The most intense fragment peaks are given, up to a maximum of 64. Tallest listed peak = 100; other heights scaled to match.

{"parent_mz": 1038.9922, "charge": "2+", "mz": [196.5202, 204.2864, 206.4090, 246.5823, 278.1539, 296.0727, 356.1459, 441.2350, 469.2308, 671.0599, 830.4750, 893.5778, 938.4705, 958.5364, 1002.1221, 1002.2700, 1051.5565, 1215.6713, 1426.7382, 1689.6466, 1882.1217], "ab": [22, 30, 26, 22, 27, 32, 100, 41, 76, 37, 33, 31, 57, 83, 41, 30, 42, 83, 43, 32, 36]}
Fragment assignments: {"278.1539": "y2", "938.4705": "y8", "1051.5565": "y9", "1426.7382": "y12"}
Proposed sequence: FGNM(ox)ANFDLLGDFLEVMK
ID confidence: 0.60
Not ruled out: something unlisted 0.40
Observed mass: 2075.970 Da

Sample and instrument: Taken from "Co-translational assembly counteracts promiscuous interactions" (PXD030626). The biological material was derived from Saccharomyces cerevisiae. Sample details: material: affinity pull-down eluate. For digestion, trypsin was used. Recorded on Orbitrap Fusion Lumos. The peak lists were processed by MaxQuant, which moves fragments of known charge to their 1+ m/z.